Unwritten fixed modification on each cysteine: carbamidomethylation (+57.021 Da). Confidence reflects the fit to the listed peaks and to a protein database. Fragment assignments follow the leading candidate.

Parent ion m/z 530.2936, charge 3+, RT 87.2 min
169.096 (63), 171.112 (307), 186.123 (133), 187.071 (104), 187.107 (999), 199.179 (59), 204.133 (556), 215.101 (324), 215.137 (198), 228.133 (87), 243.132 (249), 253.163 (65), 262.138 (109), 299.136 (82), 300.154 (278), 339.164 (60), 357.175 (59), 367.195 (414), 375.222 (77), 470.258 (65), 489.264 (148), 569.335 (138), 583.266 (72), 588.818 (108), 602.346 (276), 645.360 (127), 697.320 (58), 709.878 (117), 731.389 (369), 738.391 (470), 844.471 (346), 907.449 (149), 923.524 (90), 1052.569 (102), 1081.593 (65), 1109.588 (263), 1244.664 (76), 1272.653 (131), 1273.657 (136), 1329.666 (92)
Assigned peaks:
204.133: y2 +GK
367.195: y3 +Y
583.266: y5 +SE
907.449: y8 +PLN
588.818: y10^2 +LR
645.360: y11^2 +I
709.878: y12^2 +E
738.391: y13^2 +G
171.112: b2 +LG
300.154: b3 +E
186.123: y2-H2O
187.107: y2-NH3
187.071: int GE
215.137: int EI-CO
228.133: int LN
243.132: int EI
Proposed peptides:
  LGEILRPLNSEYGK | 50%
  LGELLRPLNSEYGK | 50%
Neutral mass: 1587.859 Da

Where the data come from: Protein digestion was performed with trypsin. Which instrument? Q Exactive.